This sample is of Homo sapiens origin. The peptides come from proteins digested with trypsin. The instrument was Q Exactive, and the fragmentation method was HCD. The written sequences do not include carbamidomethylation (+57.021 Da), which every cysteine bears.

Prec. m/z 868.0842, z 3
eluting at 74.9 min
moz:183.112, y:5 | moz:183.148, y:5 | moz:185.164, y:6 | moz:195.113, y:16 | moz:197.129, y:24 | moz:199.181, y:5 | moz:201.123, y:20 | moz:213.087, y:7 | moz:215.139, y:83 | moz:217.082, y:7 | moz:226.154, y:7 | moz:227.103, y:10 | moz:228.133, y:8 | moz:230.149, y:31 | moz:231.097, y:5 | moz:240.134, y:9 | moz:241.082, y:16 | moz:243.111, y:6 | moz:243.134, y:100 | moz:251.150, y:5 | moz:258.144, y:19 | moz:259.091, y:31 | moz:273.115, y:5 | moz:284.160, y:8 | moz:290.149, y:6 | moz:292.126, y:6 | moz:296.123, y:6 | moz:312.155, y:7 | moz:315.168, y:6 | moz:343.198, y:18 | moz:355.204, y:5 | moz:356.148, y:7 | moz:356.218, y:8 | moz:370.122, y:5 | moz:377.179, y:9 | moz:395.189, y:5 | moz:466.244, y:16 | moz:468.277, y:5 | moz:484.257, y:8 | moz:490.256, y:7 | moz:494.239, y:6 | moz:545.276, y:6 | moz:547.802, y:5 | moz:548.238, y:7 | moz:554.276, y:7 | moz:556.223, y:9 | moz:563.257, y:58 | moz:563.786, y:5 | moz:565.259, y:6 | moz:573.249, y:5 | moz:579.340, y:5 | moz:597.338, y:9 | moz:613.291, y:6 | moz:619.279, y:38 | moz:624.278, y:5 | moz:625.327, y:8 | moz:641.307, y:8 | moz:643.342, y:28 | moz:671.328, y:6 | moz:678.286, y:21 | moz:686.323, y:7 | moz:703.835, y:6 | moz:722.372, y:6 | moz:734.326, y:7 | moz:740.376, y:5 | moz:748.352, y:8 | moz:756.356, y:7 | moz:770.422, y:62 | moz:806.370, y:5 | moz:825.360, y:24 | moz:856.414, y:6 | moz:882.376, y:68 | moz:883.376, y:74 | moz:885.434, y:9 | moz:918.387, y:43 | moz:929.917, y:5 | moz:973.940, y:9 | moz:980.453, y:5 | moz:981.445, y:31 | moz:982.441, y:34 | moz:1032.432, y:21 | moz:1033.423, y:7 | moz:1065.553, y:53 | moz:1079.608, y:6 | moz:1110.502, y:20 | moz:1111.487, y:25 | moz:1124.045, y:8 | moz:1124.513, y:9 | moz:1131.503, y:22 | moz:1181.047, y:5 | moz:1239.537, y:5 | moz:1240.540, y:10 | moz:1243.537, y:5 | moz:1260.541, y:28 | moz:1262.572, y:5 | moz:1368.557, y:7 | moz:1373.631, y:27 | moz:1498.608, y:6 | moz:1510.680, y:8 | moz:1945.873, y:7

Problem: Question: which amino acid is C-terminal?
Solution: Arginine, R.

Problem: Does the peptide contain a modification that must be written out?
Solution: No, there is none to report.

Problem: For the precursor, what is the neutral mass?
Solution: With 1.00728 as the proton mass, (m/z − 1.00728) × 3 = 2601.231 Da.

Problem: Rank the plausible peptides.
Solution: IEISTIASNYHLEVNPSDAGNSDR
Estimated confidence: almost certain

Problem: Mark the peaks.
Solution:
215.139 → a2
243.111 → internal AGN
243.134 → b2
290.149 → y2
356.218 → b3
377.179 → y3
548.238 → y5
619.279 → y6
918.387 → y9
1032.432 → y10
1131.503 → y11
1260.541 → y12
1373.631 → y13
1510.680 → y14
1945.873 → y18

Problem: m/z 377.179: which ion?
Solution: The ion y3 gives the peak at m/z 377.179; it corresponds to the last 3 residues (SDR), charge 1+.

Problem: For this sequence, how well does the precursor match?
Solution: The m/z calculates to 868.0842, so the error is 0.0 ppm.

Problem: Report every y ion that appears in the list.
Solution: y2, y3, y5, y6, y9, y10, y11, y12, y13, y14 and y18.